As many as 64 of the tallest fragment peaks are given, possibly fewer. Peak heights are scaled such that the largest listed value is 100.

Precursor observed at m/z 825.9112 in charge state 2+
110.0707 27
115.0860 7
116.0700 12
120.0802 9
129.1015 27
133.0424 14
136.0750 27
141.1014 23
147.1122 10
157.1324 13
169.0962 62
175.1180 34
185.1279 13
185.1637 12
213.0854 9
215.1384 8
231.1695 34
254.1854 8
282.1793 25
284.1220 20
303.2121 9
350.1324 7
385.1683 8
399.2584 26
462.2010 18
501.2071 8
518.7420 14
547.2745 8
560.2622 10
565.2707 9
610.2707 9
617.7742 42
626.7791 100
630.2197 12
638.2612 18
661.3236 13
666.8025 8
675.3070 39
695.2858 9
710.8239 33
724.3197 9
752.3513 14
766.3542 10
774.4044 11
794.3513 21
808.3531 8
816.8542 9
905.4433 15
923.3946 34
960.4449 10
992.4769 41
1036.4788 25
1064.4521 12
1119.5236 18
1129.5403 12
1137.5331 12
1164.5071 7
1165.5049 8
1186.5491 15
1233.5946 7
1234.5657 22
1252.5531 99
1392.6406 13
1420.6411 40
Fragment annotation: y2 231.1695, y4 399.2584, b4 501.2071, b5 638.2612, b6 695.2858, b7 794.3513, b8 923.3946, b8++ 462.2010, b9 1036.4788, b9++ 518.7420, b10 1137.5331, b11 1252.5531, b11++ 626.7791, b12++ 675.3070, b13 1420.6411, b13++ 710.8239, b10-H2O 1119.5236, b10-H2O++ 560.2622, b11-H2O++ 617.7742, a5 610.2707, a7 766.3542, a13 1392.6406, PA-CO internal 141.1014, AI-CO internal 157.1324, PA internal 169.0962, AI internal 185.1279, DP internal 213.0854, IT internal 215.1384, PAI internal 282.1793, DPA internal 284.1220, TDPA internal 385.1683, immonium H 110.0707, immonium Y 136.0750
Plausible peptides:
- YEAHHGVEITDPAIV	near certain, 99%
Mods: none
Molecular formula: C74H111N19O24
Monoisotopic mass: 1649.8049 Da
Bonds covered: 10 of 14
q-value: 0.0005
Neutral mass: 1649.808 Da
Cleavage: one end was not made by the enzyme
Residues the ladder does not order: Y1-H4, I14-V15

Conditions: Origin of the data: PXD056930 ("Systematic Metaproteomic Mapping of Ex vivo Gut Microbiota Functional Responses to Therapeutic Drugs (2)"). Cleaved with trypsin. Spectra were acquired by HCD fragmentation; the instrument was Orbitrap Exploris 480.